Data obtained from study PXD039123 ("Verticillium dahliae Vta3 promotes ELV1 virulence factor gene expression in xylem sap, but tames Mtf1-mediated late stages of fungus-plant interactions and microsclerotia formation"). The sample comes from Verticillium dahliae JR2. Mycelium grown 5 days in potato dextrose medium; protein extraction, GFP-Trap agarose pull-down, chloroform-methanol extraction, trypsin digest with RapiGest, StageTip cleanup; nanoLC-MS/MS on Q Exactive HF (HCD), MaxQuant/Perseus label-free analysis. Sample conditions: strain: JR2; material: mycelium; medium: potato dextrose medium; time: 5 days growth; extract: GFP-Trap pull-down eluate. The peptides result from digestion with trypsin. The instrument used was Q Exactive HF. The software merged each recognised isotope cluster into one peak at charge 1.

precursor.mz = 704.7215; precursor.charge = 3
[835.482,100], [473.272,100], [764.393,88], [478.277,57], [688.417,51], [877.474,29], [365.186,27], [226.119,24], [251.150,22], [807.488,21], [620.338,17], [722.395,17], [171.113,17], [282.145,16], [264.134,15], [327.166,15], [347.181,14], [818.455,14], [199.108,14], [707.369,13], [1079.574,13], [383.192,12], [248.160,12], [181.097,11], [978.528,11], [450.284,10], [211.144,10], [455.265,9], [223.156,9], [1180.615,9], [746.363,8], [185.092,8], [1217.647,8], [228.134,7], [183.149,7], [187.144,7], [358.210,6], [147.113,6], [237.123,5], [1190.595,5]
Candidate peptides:
1. HLNLPLFPTTTIGSFPQTK, probability 0.99
PTMs: none | Elemental formula: C99H154N24O27 | Precursor mass error: +0.5 ppm | Matched intensity: 85% | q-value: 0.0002 | Protein match: 5-methyltetrahydropteroyltriglutamate--homocysteine S-methyltransferase (BJF96_g7492, A0A2J8FR33) | Protein positions: 428-446 | Species: Verticillium dahliae | Neutral mass: 2111.143 Da | Order not shown by the fragments: H1-L2, N3-L4, P5-L6, P16-Q17
Identified fragments:
147.113 y1
248.160 y2
473.272 y4
620.338 y5
707.369 y6
764.393 y7
877.474 y8
978.528 y9
1079.574 y10
1180.615 y11
251.150 b2
478.277 b4
688.417 b6
835.482 b7
358.210 y3-H2O
455.265 y4-H2O
228.134 y4-H2O(2+)
347.181 b3-H2O
818.455 b7-NH3
223.156 a2
450.284 a4
807.488 a7
171.113 internal IG
181.097 internal PT-H2O
183.149 internal LP-CO
199.108 internal PT
211.144 internal LP
226.119 internal PQ
327.166 internal PQT